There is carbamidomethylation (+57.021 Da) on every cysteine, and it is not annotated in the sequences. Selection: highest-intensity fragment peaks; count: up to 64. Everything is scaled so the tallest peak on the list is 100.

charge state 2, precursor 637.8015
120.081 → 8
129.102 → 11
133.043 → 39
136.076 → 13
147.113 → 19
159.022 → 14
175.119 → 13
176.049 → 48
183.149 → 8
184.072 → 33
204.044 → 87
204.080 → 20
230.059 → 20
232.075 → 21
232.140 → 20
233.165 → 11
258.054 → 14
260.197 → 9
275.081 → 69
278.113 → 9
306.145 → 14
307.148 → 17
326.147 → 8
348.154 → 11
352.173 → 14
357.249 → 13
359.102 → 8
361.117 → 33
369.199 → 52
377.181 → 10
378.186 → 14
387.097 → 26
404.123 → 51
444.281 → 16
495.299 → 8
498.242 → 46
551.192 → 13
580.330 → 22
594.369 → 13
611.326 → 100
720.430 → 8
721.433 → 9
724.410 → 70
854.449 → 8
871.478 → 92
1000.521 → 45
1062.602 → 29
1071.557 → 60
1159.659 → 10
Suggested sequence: [Carbamyl]-CAEFILEHGR - 99%
Modified residues: carbamylation on the N-terminus | Bond coverage: 9 of 9 | Order taken from the database: none
Assignments:
611.33,y5
871.48,y7
204.04,b1
724.41,y6
275.08,b2
1071.56,y9
369.20,y3
404.12,b3
176.05,a1
498.24,y4
1000.52,y8
133.04,C(cam) immonium
232.14,y2
352.17,y3-NH3
551.19,b4
175.12,y1
348.15,internal-AEF
120.08,F immonium
854.45,y7-NH3

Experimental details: Sample origin: Homo sapiens. Recorded for this sample: clinical group: histologically normal; time: adult; material: monocytes; extract: basic reversed-phase peptide fractionation; method: basic reversed-phase fractionation, LTQ Orbitrap Elite; fraction: 16. Cleaved with trypsin. Method used for fragmentation: HCD.